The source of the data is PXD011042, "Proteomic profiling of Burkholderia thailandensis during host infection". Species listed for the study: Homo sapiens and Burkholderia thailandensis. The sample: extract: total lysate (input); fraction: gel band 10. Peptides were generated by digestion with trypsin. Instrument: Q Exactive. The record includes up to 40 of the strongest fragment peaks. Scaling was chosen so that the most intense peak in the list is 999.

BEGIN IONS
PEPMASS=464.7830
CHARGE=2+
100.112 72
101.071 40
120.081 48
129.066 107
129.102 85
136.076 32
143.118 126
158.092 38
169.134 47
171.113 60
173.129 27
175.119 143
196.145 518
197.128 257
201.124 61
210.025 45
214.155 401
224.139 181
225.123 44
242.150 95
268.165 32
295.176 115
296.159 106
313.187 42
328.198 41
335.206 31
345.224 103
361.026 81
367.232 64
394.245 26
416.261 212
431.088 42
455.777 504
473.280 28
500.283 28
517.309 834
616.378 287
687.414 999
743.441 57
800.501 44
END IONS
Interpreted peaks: 175.119 is y1; 345.224 is y3; 416.261 is y4; 517.309 is y5; 616.378 is y6; 687.414 is y7; 800.501 is y8; 242.150 is b2; 313.187 is b3; 158.092 is y1-NH3; 328.198 is y3-NH3; 500.283 is y5-NH3; 335.206 is y7-H2O++; 224.139 is b2-H2O; 225.123 is b2-NH3; 295.176 is b3-H2O; 296.159 is b3-NH3; 394.245 is b4-H2O; 101.071 is a1; 214.155 is a2; 455.777 is prec-H2O++; 129.066 is internal-AG; 143.118 is internal-AV-CO; 171.113 is internal-AV; 173.129 is internal-VT-CO; 201.124 is internal-VT
Proposed sequence: QIAVTAGLR
Reliability: 0.99
Chemical formula: C40H73N13O12; Monoisotopic mass: 927.5502 Da; Matched intensity: 77%; Cleavages seen: 7 of 8; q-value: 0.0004; Precursor neutral mass: 927.551 Da